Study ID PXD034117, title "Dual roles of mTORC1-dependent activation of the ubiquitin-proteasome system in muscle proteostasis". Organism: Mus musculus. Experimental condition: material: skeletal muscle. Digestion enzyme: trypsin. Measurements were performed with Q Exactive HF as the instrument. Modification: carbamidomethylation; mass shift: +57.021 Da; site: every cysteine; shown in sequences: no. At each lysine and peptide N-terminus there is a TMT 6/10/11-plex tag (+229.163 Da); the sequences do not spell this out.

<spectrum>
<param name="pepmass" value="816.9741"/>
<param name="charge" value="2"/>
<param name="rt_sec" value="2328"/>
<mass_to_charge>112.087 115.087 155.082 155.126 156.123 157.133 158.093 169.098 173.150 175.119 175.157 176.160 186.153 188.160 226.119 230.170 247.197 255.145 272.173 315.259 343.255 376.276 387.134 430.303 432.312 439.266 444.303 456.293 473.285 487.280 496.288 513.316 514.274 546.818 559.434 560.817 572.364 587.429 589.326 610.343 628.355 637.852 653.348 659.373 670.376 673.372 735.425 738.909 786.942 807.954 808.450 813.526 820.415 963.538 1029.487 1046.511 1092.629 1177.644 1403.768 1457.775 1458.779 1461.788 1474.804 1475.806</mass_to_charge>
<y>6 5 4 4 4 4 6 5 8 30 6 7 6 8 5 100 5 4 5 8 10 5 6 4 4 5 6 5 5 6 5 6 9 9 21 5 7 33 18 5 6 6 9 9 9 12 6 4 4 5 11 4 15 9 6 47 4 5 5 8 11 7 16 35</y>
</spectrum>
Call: KPECFGPALR
Certainty: 0.99
PTMs: only the fixed ones
Chemical formula: C68[13C]8H123N17[15N]2O18S
Monoisotopic mass: 1631.9223 Da
Cleavages seen: 7 of 9
Source protein: Ryanodine receptor 1 (Ryr1, E9PZQ0)
Protein positions: 2361-2370
Taxon: Mus musculus
Stretches of unproven order: P2-E3, C4-F5
Peak identities: intact tag at 230.170, y9 at 1046.511, b1 at 587.429, y1 at 175.119, a1 at 559.434, b6++ at 589.326, y7 at 820.415, b8++ at 673.372, prec-NH3++ at 808.450, y5 at 513.316, y1-NH3 at 158.093, b7++ at 637.852, imm(R-NH3) at 112.087, PEC internal at 387.134, y9-NH3 at 1029.487, b6 at 1177.644, y5-NH3 at 496.288, y4 at 456.293, GPA internal at 226.119, y4-NH3 at 439.266, b5++ at 560.817, b3 at 813.526